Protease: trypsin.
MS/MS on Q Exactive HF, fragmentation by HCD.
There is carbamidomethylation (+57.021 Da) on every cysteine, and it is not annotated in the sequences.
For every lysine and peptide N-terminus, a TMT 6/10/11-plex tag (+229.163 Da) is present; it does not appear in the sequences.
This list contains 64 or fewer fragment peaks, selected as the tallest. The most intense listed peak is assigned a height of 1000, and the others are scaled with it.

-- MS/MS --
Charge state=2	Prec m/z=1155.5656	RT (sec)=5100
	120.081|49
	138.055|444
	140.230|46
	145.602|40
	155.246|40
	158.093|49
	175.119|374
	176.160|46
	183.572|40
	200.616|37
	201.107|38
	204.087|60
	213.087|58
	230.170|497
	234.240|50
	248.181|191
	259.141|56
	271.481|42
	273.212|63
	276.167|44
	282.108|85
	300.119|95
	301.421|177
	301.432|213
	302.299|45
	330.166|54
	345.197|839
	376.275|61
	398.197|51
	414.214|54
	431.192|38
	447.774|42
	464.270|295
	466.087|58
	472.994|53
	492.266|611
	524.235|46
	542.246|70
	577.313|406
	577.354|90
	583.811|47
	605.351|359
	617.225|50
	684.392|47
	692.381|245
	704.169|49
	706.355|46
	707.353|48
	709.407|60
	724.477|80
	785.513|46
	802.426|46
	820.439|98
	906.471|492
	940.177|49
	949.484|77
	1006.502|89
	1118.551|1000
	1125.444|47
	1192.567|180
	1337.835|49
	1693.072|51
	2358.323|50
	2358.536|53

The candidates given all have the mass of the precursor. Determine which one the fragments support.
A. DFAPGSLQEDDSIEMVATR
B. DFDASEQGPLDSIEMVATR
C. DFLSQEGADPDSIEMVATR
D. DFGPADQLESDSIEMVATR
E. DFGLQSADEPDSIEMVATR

Best fit: C
Counting the matched b and y ions gives 7 for A, 7 for B, 14 for C, 7 for D and 9 for E.

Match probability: 0.99
Assignments:
- 175.12: y1
- 276.17: y2
- 577.31: y5
- 706.36: y6
- 906.47: y8
- 1118.55: y10
- 345.20: b1
- 492.27: b2
- 605.35: b3
- 692.38: b4
- 820.44: b5
- 949.48: b6
- 1006.50: b7
- 1192.57: b9
- 158.09: y1-17
- 259.14: y2-17
- 802.43: b5-18
- 464.27: a2
- 577.35: a3
- 213.09: int DP
- 282.11: int PDS-18
- 300.12: int PDS
- 330.17: int SIE
- 542.25: int PDSIE
- 120.08: immonium F
- 230.17: tag ion